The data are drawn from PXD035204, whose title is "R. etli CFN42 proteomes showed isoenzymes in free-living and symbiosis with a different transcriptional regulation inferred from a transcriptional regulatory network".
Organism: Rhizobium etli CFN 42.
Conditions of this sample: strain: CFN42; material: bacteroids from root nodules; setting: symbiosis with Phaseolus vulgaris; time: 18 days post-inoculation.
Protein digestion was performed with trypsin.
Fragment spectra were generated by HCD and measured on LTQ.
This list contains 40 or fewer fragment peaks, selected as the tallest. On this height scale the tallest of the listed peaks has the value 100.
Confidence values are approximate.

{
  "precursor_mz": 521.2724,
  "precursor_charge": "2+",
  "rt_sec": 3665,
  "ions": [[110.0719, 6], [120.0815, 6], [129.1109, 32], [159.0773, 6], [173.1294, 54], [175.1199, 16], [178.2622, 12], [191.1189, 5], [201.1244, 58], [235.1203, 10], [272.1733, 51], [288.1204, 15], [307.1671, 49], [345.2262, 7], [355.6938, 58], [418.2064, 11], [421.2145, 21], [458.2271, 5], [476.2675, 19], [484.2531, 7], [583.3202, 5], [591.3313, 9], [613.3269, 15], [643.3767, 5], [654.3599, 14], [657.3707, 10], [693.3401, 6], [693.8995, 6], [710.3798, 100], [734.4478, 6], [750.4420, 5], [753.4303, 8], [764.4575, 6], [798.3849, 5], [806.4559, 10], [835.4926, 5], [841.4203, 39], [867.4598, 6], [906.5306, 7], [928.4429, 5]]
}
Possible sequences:
* TVMPHMIGR: very strong, 99%
Modifications: none; Precursor error: +4.1 ppm; Matched intensity: 63%; Source protein: Ribitol 2-dehydrogenase protein (rdh, Q2JZT7); Location: 121-129; Measured neutral mass: 1040.530 Da
Interpreted peaks: 710.3798 y6, 201.1244 b2, 355.6938 y6++, 173.1294 a2, 307.1671 y5++, 841.4203 y7, 421.2145 y7++, 476.2675 y4, 175.1199 y1, 613.3269 y5, 235.1203 internal PH, 345.2262 y3, 110.0719 imm H